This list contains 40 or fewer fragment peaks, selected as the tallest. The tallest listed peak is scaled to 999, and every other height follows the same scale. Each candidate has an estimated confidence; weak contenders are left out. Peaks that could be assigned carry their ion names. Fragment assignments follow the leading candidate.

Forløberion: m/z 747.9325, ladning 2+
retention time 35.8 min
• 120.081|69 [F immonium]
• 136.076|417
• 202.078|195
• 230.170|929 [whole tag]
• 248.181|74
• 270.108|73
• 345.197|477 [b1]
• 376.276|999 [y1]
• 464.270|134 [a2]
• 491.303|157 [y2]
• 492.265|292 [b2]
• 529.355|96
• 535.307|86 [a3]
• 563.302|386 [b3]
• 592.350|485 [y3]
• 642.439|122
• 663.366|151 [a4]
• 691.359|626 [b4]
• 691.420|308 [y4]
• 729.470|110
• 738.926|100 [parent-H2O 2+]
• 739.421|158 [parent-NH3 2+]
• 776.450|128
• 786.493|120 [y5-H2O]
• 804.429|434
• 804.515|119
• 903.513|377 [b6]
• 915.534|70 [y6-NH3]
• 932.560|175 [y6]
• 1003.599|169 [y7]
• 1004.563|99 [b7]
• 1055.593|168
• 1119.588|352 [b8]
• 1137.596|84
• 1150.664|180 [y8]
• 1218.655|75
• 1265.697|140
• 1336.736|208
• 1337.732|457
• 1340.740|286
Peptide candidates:
- [TMT6plex]-DFAQLVTDK[TMT6plex], 0.99
PTMs: a TMT 6/10/11-plex tag on the N-terminus and a TMT 6/10/11-plex tag on K9
Elemental formula: C62[13C]8H113N13[15N]2O20
Calculated monoisotopic mass: 1493.8495 Da
Mass error: +0.6 ppm
Cleavages seen: 8 of 8
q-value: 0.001
Observed mass: 1493.850 Da
Residues whose order the peaks leave open: none

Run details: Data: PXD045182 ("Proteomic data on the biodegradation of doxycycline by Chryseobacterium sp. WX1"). Organism(s): Chryseobacterium sp. P567. Recorded for this sample: strain: WX1; material: cells; time: 24 h; medium: doxycycline degradation medium. Proteolytic enzyme: trypsin. Fragmentation: HCD; instrument: Orbitrap Exploris 480.